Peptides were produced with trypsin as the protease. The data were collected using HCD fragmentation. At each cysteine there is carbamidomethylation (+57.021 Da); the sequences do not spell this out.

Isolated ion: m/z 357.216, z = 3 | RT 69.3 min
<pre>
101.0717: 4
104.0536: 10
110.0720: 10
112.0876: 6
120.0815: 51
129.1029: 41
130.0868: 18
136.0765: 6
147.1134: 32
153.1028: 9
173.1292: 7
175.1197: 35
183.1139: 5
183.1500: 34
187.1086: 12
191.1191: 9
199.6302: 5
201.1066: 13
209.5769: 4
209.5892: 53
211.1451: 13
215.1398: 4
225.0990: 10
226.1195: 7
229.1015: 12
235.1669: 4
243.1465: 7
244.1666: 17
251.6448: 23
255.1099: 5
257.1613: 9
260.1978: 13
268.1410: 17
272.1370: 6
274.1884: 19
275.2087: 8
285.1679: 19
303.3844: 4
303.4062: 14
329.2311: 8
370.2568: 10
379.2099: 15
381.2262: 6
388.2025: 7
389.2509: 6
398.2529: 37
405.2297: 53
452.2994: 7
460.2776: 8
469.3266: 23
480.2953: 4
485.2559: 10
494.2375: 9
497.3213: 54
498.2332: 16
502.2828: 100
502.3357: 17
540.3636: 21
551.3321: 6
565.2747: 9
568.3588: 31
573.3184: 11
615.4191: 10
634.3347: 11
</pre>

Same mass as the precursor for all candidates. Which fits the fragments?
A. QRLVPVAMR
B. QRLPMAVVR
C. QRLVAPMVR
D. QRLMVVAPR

Candidate C, QRLVAPMVR. In terms of matched b and y ions, the counts are 6 for A, 5 for B, 11 for C and 4 for D.

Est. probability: 99%
Interpreted peaks: a1 at 101.0717; imm M at 104.0536; imm R-17 at 112.0876; y1 at 175.1197; b3-17^2 at 191.1191; b3^2 at 199.6302; internal PM-28 at 201.1066; internal PM at 229.1015; y4^2 at 251.6448; y2-17 at 257.1613; b2-17 at 268.1410; y2 at 274.1884; b2 at 285.1679; a3 at 370.2568; b3-17 at 381.2262; y3-17 at 388.2025; b3 at 398.2529; y3 at 405.2297; a4 at 469.3266; b4-17 at 480.2953; y4-17 at 485.2559; b4 at 497.3213; y4 at 502.2828; a5 at 540.3636; b5-17 at 551.3321; b5 at 568.3588; y5 at 573.3184